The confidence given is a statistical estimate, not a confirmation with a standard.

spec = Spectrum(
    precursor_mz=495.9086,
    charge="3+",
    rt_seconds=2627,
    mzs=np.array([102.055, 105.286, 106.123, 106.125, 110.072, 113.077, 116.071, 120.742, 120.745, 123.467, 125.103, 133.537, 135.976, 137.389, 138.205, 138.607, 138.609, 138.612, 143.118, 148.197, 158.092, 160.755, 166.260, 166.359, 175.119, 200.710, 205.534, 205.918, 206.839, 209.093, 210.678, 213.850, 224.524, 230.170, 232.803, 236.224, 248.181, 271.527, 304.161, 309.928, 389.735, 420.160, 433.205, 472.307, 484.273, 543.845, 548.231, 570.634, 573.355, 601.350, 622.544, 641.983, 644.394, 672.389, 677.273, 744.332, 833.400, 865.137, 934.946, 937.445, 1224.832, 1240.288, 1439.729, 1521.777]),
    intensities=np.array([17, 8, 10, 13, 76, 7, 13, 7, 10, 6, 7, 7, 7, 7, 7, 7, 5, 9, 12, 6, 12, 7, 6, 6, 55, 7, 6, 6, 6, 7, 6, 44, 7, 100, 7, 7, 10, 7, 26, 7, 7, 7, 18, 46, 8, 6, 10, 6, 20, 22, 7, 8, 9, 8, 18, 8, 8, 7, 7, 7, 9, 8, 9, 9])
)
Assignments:
175.12	y1
304.16	y2
433.21	y3
548.23	y4
677.27	y5
472.31	b2
601.35	b3
672.39	b4
158.09	y1-NH3
573.36	a3
644.39	a4
102.06	immonium E
110.07	immonium H
230.17	whole tag
Candidate sequences:
1. K(+229.16)NEAHEDEER | 98%
PTMs: a TMT 6/10/11-plex tag on K1
Formula: C57[13C]4H97N18[15N]O24
Calculated monoisotopic mass: 1484.7058 Da
Error: -1.3 ppm
Explained intensity: 51%
Backbone bonds with an ion: 8 of 9
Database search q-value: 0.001
Measured neutral mass: 1484.704 Da
Order not fixed by the main ion series: K1-N2

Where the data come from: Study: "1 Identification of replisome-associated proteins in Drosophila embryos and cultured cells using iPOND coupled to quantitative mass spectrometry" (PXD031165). Source species: Drosophila melanogaster. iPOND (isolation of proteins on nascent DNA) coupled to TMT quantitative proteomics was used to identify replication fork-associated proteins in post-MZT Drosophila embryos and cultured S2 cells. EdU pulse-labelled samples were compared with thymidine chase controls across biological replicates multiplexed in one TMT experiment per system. Recorded for this sample: material: whole embryos; time: 3-5 h after egg laying (post-MZT); extract: iPOND streptavidin pull-down of EdU-labelled nascent chromatin; multiplexed conditions: EdU pulse and thymidine chase replicates. The sample was digested using trypsin. Ion dissociation was performed by HCD.